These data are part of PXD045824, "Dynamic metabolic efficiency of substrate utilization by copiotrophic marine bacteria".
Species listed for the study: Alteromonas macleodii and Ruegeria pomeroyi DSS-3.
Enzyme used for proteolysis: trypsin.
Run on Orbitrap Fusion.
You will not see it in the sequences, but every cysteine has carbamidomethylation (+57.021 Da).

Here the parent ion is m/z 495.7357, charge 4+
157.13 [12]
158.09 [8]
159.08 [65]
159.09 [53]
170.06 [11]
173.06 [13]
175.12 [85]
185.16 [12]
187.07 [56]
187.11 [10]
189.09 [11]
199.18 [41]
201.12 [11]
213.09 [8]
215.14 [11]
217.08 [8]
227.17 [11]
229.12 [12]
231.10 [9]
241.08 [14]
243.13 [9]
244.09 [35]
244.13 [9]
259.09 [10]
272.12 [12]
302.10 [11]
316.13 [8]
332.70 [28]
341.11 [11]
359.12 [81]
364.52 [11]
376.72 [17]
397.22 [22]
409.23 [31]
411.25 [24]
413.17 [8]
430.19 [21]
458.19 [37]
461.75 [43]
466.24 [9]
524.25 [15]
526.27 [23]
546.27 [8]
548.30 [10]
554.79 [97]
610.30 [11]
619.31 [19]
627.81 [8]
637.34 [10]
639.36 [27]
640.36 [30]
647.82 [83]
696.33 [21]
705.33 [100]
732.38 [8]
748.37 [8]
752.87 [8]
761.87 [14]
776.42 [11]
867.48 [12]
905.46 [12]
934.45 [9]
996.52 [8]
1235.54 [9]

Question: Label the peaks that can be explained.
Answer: y11(2+) 705.33; y8(2+) 554.79; y1 175.12; y10(2+) 647.82; b4 359.12; a2 159.08; b2 187.07; imm. W 159.09; y7(2+) 461.75; b5 458.19; b3 244.09; y3 409.23; y5(2+) 332.70; y6(2+) 397.22; y11-H2O(2+) 696.33; a5 430.19; y9(2+) 619.31; internal-EE-H2O 241.08; y12(2+) 761.87; internal-GD 173.06; internal-GDV 272.12; internal-ID 229.12; y7-NH3 905.46; internal-ID-CO 201.12; internal-DGE 302.10; y9-H2O(2+) 610.30; b4-H2O 341.11; y6-NH3 776.42; y4-NH3 548.30; internal-EE 259.09; internal-EE-CO 231.10; y12-H2O(2+) 752.87; internal-EW 316.13; y1-NH3 158.09; y8-NH3(2+) 546.27

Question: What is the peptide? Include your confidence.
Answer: DAGDVIDGEWEEVRPHR
P(correct): 0.99